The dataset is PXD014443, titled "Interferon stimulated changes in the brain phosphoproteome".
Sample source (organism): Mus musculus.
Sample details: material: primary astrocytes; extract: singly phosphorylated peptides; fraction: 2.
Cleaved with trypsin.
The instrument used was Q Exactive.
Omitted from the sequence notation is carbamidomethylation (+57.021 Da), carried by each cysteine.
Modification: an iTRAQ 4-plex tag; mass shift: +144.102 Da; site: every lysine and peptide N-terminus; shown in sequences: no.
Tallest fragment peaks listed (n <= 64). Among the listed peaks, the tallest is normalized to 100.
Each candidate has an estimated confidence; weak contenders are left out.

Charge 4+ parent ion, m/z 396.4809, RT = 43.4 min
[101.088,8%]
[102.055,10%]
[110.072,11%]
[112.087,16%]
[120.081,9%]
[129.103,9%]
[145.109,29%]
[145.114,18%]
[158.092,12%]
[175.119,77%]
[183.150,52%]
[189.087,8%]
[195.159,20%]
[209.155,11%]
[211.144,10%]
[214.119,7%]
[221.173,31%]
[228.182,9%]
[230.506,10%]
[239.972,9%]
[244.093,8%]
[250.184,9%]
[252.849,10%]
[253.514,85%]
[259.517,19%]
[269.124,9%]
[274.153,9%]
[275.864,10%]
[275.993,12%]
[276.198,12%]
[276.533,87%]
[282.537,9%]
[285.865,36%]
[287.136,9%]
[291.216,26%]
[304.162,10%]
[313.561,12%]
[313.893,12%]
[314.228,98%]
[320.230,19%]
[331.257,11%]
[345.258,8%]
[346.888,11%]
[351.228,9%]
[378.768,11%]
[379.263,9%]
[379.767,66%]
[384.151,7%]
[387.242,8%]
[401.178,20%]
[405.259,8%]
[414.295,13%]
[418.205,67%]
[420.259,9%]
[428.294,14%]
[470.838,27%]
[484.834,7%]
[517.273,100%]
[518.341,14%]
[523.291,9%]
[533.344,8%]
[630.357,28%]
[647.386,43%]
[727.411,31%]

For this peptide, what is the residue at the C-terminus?
Arginine, written R.

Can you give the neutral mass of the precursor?
The value is 1581.894 Da, the product of (m/z − 1.00728) and 4.

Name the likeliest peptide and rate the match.
KKS(+79.97)PIVNER
Probability correct: 99%

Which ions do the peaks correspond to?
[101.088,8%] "?"
[102.055,10%] "immonium E"
[110.072,11%] "?"
[112.087,16%] "immonium R-NH3"
[120.081,9%] "?"
[129.103,9%] "?"
[145.109,29%] "cleaved tag"
[145.114,18%] "?"
[158.092,12%] "y1-NH3"
[175.119,77%] "y1"
[183.150,52%] "?"
[189.087,8%] "?"
[195.159,20%] "?"
[209.155,11%] "b1++"
[211.144,10%] "?"
[214.119,7%] "?"
[221.173,31%] "?"
[228.182,9%] "?"
[230.506,10%] "b2+++"
[239.972,9%] "?"
[244.093,8%] "?"
[250.184,9%] "?"
[252.849,10%] "?"
[253.514,85%] "?"
[259.517,19%] "?"
[269.124,9%] "?"
[274.153,9%] "?"
[275.864,10%] "?"
[275.993,12%] "?"
[276.198,12%] "?"
[276.533,87%] "?"
[282.537,9%] "?"
[285.865,36%] "?"
[287.136,9%] "y2-NH3"
[291.216,26%] "?"
[304.162,10%] "y2"
[313.561,12%] "?"
[313.893,12%] "?"
[314.228,98%] "?"
[320.230,19%] "?"
[331.257,11%] "?"
[345.258,8%] "b2++"
[346.888,11%] "?"
[351.228,9%] "?"
[378.768,11%] "?"
[379.263,9%] "?"
[379.767,66%] "b3-H3PO4++"
[384.151,7%] "?"
[387.242,8%] "?"
[401.178,20%] "y3-NH3"
[405.259,8%] "?"
[414.295,13%] "?"
[418.205,67%] "y3"
[420.259,9%] "?"
[428.294,14%] "b4-H3PO4++"
[470.838,27%] "?"
[484.834,7%] "b5-H3PO4++"
[517.273,100%] "y4"
[518.341,14%] "?"
[523.291,9%] "?"
[533.344,8%] "?"
[630.357,28%] "y5"
[647.386,43%] "?"
[727.411,31%] "y6"

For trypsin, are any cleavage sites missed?
Missed cleavages: 2; C-terminal to K1 and K2.

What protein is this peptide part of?
Serine/threonine-protein kinase PRP4 homolog (Prp4k, Q61136), residues 276 to 284 (not unique: other genes encoding it, 1).